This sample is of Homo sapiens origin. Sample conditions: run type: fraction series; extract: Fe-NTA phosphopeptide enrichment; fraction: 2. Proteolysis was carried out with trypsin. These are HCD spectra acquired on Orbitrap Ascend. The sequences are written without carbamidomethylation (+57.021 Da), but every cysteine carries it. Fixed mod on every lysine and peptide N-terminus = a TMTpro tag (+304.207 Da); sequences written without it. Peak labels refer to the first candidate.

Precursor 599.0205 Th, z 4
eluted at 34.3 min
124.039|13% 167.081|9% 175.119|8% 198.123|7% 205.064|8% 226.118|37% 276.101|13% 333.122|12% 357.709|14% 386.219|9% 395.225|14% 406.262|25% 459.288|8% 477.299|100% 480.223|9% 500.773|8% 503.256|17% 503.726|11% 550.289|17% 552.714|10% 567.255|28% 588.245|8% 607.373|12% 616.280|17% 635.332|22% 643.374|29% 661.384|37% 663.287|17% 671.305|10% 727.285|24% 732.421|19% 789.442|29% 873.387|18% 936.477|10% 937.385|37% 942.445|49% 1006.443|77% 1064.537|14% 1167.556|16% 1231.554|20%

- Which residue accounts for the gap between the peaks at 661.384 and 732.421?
  The match is alanine (A): gap 71.037, residue mass 71.037.

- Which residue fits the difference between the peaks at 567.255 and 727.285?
  gap=160.030; residue=cysteine (C) with carbamidomethylation; residue mass=160.031

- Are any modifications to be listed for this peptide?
  Yep: oxidation on M7, phosphorylation on S12 and oxidation on M18.

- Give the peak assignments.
  y1 175.119
internal-QP-CO 198.123
internal-GM[+15.9949] 205.064
internal-QP 226.118
internal-M[+15.9949]Q 276.101
internal-GM[+15.9949]Q 333.122
b1 406.262
b2-H2O 459.288
b2 477.299
y4 480.223
y5-CH4SO 503.256
y9-H3PO4++ 503.726
y9++ 552.714
y5 567.255
internal-PSAGM[+15.9949]Q 588.245
y11-H3PO4++ 616.280
b4-H2O 643.374
b4 661.384
y6-CH4SO 663.287
y6 727.285
b5 732.421
b6 789.442
b7 936.477
y9-H3PO4 1006.443
b8 1064.537
y11-H3PO4 1231.554

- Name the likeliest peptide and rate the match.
  TAPSAGM[+15.9949]QPQPS[+79.9663]LCSSAM[+15.9949]R
Conf.: 0.99